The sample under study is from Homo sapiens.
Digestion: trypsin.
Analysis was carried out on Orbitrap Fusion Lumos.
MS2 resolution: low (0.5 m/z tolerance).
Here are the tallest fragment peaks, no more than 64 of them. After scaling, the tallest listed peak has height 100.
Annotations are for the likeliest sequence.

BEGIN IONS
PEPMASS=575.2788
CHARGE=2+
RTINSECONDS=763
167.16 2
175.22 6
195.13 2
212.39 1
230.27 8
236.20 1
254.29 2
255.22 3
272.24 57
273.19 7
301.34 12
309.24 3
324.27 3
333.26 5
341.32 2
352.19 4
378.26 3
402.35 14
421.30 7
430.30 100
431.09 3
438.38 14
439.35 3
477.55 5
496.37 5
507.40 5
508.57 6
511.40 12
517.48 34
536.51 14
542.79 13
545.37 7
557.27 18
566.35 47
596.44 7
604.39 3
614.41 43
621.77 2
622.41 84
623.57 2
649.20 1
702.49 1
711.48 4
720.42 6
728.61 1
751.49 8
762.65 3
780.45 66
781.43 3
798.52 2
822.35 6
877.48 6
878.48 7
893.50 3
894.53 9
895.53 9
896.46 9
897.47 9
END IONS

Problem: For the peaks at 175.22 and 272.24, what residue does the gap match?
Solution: The difference is 97.02, which corresponds to proline (P), residue mass 97.05.

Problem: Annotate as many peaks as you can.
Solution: y1 +R = 175.22 | y2 +P = 272.24 | y6 = 720.42 | b1 +(tmt)-A = 301.34 | b2 +E = 430.30 | b4 +PS = 614.41 | b5 +P = 711.48 | b6 +S(ph) = 878.48 | y2-H2O = 254.29 | y2-NH3 = 255.22 | y3-H3PO4 = 341.32 | y3-H2O = 421.30 | y4-H3PO4 = 438.38 | y6-H3PO4 = 622.41 | y7-H3PO4 = 751.49 | b4-H2O = 596.44 | b6-H3PO4 = 780.45 | b7-H3PO4 = 877.48 | a2 = 402.35 | precursor-H2O²⁺ = 566.35 | y6-H3PO4 isotope = 623.57 | b6-H3PO4 isotope = 781.43

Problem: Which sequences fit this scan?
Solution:
* (tmt)-AEPSPS(ph)PR (prob. 99%)

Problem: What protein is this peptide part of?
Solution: Isoform 2 of DNA (cytosine-5)-methyltransferase 1 (DNMT1, P26358-2), residues 165 to 172.

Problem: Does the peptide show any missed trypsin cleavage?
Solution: The peptide contains none.

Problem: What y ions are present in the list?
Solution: y1, y2 and y6.

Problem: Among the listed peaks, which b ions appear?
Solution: b1, b2, b4, b5 and b6.